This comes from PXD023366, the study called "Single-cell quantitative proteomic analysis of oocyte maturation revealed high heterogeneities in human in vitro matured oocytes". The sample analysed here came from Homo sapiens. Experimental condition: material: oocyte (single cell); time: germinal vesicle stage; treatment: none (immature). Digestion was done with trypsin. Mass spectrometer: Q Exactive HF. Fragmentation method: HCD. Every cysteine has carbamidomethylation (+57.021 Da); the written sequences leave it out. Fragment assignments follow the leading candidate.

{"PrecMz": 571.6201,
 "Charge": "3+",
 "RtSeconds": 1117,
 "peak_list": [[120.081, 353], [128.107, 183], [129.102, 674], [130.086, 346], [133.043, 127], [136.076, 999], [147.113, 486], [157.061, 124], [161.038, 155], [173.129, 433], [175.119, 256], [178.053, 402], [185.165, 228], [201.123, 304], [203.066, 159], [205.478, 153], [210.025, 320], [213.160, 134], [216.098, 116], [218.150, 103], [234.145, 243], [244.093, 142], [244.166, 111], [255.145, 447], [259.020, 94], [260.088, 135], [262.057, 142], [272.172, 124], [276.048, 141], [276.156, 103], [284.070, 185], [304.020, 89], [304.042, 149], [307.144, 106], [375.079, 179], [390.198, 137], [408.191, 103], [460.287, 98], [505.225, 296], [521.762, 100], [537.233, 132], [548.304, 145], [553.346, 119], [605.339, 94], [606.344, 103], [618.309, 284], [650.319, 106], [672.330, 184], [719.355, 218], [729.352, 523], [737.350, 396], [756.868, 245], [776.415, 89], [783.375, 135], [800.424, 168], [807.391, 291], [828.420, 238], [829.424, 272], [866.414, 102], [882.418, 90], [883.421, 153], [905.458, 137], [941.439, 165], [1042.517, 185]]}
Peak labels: 147.113 (y1 +K), 234.145 (y2 +S), 548.304 (y5 +LSN), 776.415 (y7 +LD), 905.458 (y8 +E), 1042.517 (y9 +H), 521.762 (y9(2+)), 756.868 (y13(2+)), 807.391 (y14(2+) +T), 201.123 (b2 +VT), 129.102 (y1-H2O), 130.086 (y1-NH3), 173.129 (a2)
Candidate peptides:
1. VTNENLHELDLSNSK - secure, 99%
Modified residues: none; Molecular formula: C71H117N21O28; Calculated monoisotopic mass: 1711.8377 Da; Mass error: +0.5 ppm; Matched intensity: 27%; Bonds covered: 8 of 14; Protein match: NACHT, LRR and PYD domains-containing protein 13 (NLRP13, Q86W25); Organism: Homo sapiens; Precursor neutral mass: 1711.838 Da; Residues whose order the peaks leave open: N3-L6, L9-D10, L11-N13